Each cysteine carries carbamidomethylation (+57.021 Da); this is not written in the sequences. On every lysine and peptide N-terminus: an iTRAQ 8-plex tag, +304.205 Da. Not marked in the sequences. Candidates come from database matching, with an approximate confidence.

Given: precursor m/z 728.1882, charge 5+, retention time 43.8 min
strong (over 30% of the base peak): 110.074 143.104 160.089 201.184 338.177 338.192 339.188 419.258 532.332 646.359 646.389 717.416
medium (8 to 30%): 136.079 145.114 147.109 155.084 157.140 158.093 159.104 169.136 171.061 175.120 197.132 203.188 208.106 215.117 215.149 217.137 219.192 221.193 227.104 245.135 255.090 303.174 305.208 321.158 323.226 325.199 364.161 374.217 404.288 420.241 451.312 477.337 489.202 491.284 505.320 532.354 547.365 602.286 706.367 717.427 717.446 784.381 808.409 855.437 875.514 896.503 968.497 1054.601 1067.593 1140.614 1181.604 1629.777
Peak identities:
175.120  y1
338.177  y2
227.104  y3(2+)
855.437  y7
1067.593  y9
419.258  b1
532.332  b2
646.389  b3
717.416  b4
158.093  y1-NH3
321.158  y2-NH3
896.503  b6-NH3
364.161  internal-PEH
489.202  internal-PFED
136.079  imm(Y)
Proposed sequence: NLNAPVQPFEDPEHMKNVIALAFDYR
Probability: 90%
Elemental formula: C151[13C]14H254N42[15N]2O46S
Calculated monoisotopic mass: 3635.9020 Da
Error: +0.7 ppm
From protein: Prolow-density lipoprotein receptor-related protein 1 (Lrp1, Q91ZX7)
Residues: 2220-2245
Observed mass: 3635.905 Da

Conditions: Organism: Mus musculus. Cell pellets after 24 h inhibitor or DMSO treatment; tryptic digestion, iTRAQ 8-plex labelling, peptide fractionation, LC-MS/MS on TripleTOF 5600, quantification with ProteinPilot. Sample details: material: cultured fibroblast cells; time: 24 h treatment; medium: DMEM with 10% fetal bovine serum; mixed in run: normal NIH-3T3 and Ras-transformed NIH-3T3 cells treated with vehicle (DMSO), geldanamycin, PU-H71 or pochoxime A. Proteins were cut into peptides with trypsin. Instrument | TripleTOF 5600.